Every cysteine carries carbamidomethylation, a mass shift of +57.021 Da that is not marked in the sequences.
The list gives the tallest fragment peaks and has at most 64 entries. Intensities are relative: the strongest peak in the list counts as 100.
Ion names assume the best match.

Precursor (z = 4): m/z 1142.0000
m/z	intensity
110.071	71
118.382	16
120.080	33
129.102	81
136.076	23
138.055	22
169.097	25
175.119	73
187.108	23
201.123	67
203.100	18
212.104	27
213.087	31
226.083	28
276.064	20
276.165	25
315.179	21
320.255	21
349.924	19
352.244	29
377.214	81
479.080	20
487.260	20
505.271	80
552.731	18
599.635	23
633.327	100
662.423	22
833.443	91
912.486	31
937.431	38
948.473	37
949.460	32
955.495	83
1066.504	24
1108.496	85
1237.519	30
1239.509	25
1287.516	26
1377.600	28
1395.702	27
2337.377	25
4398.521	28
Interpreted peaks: 175.119 y1 | 276.165 y2 | 377.214 y3 | 505.271 y4 | 633.327 y5 | 833.443 y7 | 948.473 y8 | 1108.496 y9 | 937.431 b9 | 487.260 y4-H2O | 201.123 a2 | 169.097 int. SV-H2O | 187.108 int. SV | 203.100 int. TT | 276.064 int. CD | 110.071 immonium H | 120.080 immonium F
Top hit: DIEQHSAGVESVFN[Deamidated]ICDVLLHDSDACANETECDSIQQTTR (30%); alternatively DIEQHSAGVESVFNICDVLLHDSDACAN[Deamidated]ETECDSIQQTTR (25%)
Too few site-determining ions to place the modification firmly.
Neutral mass: 4563.971 Da

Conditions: Sample source (organism): Homo sapiens. Sample details: material: peripheral blood mononuclear cells; treatment: inflammatory stimulation plus dexamethasone; extract: nuclear proteins; method: Q Exactive LC-MS/MS. Peptides were generated by digestion with trypsin. The fragmentation method was HCD.